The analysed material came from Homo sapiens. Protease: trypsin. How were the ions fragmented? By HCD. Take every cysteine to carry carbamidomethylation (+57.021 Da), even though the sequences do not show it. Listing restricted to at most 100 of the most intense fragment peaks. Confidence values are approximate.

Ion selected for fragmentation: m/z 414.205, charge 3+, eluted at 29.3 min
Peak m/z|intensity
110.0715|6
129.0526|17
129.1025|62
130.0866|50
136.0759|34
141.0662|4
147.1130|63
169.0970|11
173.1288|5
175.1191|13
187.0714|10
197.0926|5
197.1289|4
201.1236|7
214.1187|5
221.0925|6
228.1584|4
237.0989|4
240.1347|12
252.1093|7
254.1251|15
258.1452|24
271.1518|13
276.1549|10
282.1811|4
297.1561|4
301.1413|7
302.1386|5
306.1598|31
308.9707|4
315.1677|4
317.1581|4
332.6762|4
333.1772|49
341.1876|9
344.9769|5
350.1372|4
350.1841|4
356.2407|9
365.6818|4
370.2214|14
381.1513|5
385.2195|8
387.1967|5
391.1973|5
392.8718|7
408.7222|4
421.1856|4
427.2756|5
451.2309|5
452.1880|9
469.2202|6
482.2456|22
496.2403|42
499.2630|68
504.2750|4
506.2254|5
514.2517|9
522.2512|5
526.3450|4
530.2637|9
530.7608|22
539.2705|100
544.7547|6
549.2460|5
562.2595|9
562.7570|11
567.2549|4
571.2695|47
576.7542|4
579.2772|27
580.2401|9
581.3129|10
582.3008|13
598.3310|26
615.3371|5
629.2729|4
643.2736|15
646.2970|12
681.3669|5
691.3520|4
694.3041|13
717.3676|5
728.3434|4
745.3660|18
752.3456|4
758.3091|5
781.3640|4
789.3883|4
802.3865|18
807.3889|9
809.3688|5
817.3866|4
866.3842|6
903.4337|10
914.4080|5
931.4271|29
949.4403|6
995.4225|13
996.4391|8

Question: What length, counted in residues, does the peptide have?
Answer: Length: 10 residues.

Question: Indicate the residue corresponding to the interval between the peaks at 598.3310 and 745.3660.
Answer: It works out to 147.0350, which fits methionine (M) with oxidation (residue mass 147.0354).

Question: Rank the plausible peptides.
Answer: VNRLDM(ox)YGEK
Estimated probability: 0.99

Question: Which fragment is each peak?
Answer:
129.10  y1-H2O+
130.09  y1-NH3+
136.08  Y immonium
147.11  y1+
197.09  b2-NH3+
214.12  b2+
258.15  y2-H2O+
276.15  y2+
315.17  y3-H2O+
333.18  y3+
350.14  int(YGE)
370.22  b3+
385.22  int(RLD)
392.87  precursor-CH4SO+++
482.25  y8-CH4SO++
496.24  y4+
499.26  int(NRLD)
514.25  y8++
539.27  y9-CH4SO++
562.26  y9-H2O++
562.76  y9-NH3++
571.27  y9++
579.28  y5-CH4SO+
598.33  b5+
643.27  y5+
681.37  b6-CH4SO+
694.30  y6-CH4SO+
717.37  a6+
728.34  b6-NH3+
745.37  b6+
758.31  y6+
807.39  y7-CH4SO+

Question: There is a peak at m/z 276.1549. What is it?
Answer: Peak m/z 276.1549 -> y2+: the last 2 residues (EK), charge 1+.

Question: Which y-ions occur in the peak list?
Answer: y1, y2, y3, y4, y5, y6, y8 and y9.